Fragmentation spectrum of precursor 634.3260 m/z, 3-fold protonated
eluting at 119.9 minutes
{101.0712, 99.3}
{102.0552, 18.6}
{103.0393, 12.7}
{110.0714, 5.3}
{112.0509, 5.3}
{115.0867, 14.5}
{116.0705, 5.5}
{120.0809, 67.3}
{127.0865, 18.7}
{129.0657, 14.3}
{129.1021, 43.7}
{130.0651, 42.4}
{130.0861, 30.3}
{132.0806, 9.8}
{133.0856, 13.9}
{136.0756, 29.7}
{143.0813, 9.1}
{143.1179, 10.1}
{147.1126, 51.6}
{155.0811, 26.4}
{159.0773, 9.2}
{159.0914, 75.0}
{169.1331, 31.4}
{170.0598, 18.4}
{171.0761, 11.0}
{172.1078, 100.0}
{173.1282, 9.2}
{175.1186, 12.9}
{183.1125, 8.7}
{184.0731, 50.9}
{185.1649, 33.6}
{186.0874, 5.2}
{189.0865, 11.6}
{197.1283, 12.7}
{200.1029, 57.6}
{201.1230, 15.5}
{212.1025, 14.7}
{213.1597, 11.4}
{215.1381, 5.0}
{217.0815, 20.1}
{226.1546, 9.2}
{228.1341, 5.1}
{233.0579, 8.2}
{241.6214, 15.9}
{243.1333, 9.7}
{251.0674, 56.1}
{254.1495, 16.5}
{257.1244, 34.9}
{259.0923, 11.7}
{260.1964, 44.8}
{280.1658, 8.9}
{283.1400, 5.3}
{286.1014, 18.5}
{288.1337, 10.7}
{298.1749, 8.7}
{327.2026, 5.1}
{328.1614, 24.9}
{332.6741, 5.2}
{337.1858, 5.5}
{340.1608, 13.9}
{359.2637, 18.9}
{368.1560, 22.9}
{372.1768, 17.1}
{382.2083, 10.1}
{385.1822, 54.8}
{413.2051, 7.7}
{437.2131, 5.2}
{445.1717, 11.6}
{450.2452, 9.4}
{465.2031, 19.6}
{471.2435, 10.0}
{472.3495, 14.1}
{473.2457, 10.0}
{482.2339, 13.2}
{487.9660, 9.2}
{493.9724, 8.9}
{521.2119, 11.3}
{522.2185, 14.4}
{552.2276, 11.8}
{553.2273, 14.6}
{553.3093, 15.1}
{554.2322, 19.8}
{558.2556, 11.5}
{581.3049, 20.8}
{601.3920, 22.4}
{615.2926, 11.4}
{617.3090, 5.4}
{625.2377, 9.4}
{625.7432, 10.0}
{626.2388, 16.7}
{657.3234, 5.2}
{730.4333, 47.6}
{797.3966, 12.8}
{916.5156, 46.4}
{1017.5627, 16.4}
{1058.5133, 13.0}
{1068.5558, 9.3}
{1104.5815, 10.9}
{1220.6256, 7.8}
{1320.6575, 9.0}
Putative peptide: (cam)-AAGAGPVTDSTWEELVLK
Estimated probability: 90%
Modified residues: carbamidomethylation on the N-terminus
Chemical formula: C84H133N21O29
Calculated mass: 1899.9578 Da
Precursor mass error: -0.9 ppm
Backbone bonds with an ion: 15 of 17
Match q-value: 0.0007
Observed mass: 1899.956 Da
Order taken from the database: T8-S10
Annotated peaks: a1 = 101.0712, imm E = 102.0552, internal-GP-CO = 127.0865, b1 = 129.0657, y1-H2O = 129.1021, y1-NH3 = 130.0861, y1 = 147.1126, internal-GP = 155.0811, imm W = 159.0914, internal-PV-CO = 169.1331, internal-ST-H2O = 171.0761, a2 = 172.1078, internal-VT-CO = 173.1282, internal-VT-H2O = 183.1125, internal-LV-CO = 185.1649, internal-GAG = 186.0874, internal-ST = 189.0865, internal-PV = 197.1283, b2 = 200.1029, internal-VT = 201.1230, internal-LV = 213.1597, internal-EL-CO = 215.1381, internal-TD = 217.0815, internal-EL = 243.1333, internal-GPV = 254.1495, b3 = 257.1244, internal-EE = 259.0923, y2 = 260.1964, internal-PVT-H2O = 280.1658, internal-GAGP = 283.1400, internal-TW = 288.1337, internal-PVT = 298.1749, b4 = 328.1614, y3 = 359.2637, internal-EEL = 372.1768, b5 = 385.1822, internal-PVTD = 413.2051, internal-WEE = 445.1717, y7-NH3 2+ = 450.2452, internal-EELV = 471.2435, y4 = 472.3495, b6 = 482.2339, a7 = 553.3093, internal-WEEL = 558.2556, b7 = 581.3049, y5 = 601.3920, y6 = 730.4333, y7 = 916.5156, y8 = 1017.5627, y11 = 1320.6575

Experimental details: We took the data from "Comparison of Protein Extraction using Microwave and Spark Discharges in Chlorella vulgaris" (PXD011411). The specimen is from Chlorella vulgaris. Experimental condition: material: whole cells; treatment: spark discharge; extract: pellet; time: directly processed. The sample was digested using trypsin. Run on Q Exactive, fragmented with HCD.